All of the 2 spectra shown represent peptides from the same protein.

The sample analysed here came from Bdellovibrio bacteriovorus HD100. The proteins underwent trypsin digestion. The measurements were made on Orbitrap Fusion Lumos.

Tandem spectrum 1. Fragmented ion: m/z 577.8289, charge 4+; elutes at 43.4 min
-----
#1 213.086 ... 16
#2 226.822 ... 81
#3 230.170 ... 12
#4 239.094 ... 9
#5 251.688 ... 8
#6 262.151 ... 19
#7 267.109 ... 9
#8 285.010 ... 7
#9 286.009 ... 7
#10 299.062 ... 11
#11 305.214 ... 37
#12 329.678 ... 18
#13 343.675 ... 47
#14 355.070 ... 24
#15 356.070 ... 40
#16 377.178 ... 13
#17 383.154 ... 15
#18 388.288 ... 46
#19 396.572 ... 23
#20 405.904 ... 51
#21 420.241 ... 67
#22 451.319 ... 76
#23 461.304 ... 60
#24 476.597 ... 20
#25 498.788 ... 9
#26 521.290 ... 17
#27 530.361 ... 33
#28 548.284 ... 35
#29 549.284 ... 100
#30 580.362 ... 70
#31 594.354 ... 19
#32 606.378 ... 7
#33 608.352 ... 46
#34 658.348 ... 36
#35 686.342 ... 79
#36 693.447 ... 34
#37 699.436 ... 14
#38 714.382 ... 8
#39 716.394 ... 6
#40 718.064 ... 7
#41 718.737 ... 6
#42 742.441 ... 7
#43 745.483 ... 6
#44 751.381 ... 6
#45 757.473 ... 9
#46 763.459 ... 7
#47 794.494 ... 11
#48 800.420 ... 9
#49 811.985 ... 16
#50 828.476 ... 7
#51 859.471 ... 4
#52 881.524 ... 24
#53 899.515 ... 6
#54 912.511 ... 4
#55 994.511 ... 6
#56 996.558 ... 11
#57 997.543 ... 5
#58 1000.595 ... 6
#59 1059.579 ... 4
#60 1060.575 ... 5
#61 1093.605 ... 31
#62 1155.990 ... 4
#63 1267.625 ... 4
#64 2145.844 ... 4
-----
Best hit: [TMTpro]-DEHPK[TMTpro]PDSTLEK[TMTpro] (almost certain)
Ion assignments: y1 at 451.319, y2 at 580.362, y3 at 693.447, y4 at 794.494, y5 at 881.524, y6 at 996.558, y7 at 1093.605, y8++ at 763.459, y9++ at 811.985, b1 at 420.241, b2 at 549.284, b3 at 686.342, b3++ at 343.675, b5++ at 608.352, b5+++ at 405.904, b7+++ at 476.597, a2 at 521.290, a3 at 658.348, int(PD) at 213.086, int(EH) at 267.109, int(PK[TMTpro]) at 530.361, int(PK[TMTpro]PD) at 742.441, cleaved tag at 305.214

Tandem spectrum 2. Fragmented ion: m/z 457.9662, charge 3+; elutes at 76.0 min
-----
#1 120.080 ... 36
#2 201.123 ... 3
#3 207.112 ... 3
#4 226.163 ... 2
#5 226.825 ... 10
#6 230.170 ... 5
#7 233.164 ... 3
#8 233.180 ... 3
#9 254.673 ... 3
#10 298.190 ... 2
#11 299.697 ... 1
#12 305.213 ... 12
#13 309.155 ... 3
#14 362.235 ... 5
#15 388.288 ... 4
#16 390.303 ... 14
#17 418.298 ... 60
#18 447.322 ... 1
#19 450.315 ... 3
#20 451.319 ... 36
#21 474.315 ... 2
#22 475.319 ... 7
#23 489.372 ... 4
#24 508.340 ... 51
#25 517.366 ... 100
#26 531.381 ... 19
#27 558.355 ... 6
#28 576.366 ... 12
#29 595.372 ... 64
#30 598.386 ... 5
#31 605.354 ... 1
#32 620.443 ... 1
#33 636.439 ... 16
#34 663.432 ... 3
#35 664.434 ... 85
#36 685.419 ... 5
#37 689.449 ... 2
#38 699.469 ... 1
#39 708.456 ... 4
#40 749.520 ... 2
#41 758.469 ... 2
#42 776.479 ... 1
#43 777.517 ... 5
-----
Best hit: [TMTpro]-IVFISGK[TMTpro] (almost certain)
Ion assignments: y1 at 451.319, y1++ at 226.163, y2 at 508.340, y2++ at 254.673, y3 at 595.372, y3++ at 298.190, y4 at 708.456, b1 at 418.298, b2 at 517.366, b3 at 664.434, b4 at 777.517, a1 at 390.303, a2 at 489.372, a3 at 636.439, a4 at 749.520, int(IS) at 201.123, imm(F) at 120.080, cleaved tag at 305.213

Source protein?
AtoB protein (atoB, Q6MQQ6).

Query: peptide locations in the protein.
IVFISGK (4-10), DEHPKPDSTLEK (217-228).

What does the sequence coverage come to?
A total of 19 of 393 residues (5%).